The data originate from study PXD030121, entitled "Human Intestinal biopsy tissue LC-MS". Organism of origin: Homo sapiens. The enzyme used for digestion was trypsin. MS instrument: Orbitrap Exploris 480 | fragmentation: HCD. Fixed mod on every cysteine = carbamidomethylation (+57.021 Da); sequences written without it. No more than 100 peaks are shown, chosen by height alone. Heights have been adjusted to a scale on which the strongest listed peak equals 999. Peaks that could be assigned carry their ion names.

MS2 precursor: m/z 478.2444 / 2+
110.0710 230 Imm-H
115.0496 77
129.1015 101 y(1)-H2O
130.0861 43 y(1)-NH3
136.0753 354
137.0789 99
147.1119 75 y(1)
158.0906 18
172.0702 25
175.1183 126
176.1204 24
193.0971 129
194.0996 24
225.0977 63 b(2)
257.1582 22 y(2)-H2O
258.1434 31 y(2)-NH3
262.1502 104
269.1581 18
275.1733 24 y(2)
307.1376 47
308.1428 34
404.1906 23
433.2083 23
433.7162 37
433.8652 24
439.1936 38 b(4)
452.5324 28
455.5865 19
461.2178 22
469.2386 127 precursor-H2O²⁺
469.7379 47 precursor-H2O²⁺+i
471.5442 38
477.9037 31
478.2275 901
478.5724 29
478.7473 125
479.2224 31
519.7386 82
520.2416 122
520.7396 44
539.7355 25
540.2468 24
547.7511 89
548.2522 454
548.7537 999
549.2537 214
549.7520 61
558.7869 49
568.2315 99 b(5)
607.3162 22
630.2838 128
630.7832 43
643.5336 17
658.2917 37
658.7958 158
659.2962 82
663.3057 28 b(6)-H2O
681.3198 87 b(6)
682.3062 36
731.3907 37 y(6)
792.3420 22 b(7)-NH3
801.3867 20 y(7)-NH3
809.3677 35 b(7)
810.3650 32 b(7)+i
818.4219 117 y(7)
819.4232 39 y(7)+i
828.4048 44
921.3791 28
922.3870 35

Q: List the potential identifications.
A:
1) HSVDELQK | 0.99

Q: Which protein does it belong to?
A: Shootin-1 (SHTN1, A0MZ66), residues 336 to 343.

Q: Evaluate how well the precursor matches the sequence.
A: With a calculated m/z of 478.2458, the error comes to -2.9 ppm.

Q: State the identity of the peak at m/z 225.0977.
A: m/z 225.0977 is identified as b(2), representing the first 2 residues (HS), charge 1+.